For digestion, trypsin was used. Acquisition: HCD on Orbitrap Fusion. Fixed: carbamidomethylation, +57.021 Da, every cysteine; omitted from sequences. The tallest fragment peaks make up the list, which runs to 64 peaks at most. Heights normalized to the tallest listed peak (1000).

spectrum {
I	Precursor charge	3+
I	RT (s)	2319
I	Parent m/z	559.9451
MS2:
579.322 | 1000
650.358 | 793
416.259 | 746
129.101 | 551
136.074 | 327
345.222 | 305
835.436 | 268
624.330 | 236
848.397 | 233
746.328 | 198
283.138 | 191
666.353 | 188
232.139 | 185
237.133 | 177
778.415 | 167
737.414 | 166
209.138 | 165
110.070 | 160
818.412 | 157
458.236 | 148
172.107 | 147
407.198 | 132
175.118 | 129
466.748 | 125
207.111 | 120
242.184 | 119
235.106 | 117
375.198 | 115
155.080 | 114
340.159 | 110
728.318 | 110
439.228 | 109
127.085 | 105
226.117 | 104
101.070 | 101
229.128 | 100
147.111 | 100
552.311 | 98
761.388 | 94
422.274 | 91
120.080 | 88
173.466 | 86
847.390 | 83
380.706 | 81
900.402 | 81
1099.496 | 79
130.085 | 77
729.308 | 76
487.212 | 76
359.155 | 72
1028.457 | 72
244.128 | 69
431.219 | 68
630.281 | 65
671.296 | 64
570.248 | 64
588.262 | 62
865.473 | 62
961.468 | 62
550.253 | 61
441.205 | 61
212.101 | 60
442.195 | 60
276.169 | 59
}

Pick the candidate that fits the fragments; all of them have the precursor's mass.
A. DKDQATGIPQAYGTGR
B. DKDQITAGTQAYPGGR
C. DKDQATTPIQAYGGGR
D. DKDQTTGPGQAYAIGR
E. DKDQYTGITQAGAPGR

It's D: DKDQTTGPGQAYAIGR. b and y ion matches: 5 for A, 5 for B, 5 for C, 18 for D and 6 for E.

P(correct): 98%
Assignments: immonium Q = 101.070, int(GP-CO) = 127.085, immonium Y = 136.074, int(GP) = 155.080, y1 = 175.118, int(GPG) = 212.101, b2-H2O = 226.117, y2 = 232.139, b4-H2O^2 = 235.106, b2 = 244.128, int(PGQ) = 283.138, int(GPGQ) = 340.159, y3 = 345.222, b3 = 359.155, y4 = 416.259, b9-NH3^2 = 442.195, y9-NH3^2 = 458.236, y9^2 = 466.748, b4 = 487.212, b11^2 = 550.253, b5-H2O = 570.248, y5 = 579.322, b5 = 588.262, y6 = 650.358, b6-H2O = 671.296, b7-H2O = 728.318, b7 = 746.328, y7-NH3 = 761.388, y7 = 778.415, y8-NH3 = 818.412, y8 = 835.436, b9 = 900.402, b10 = 1028.457, b11 = 1099.496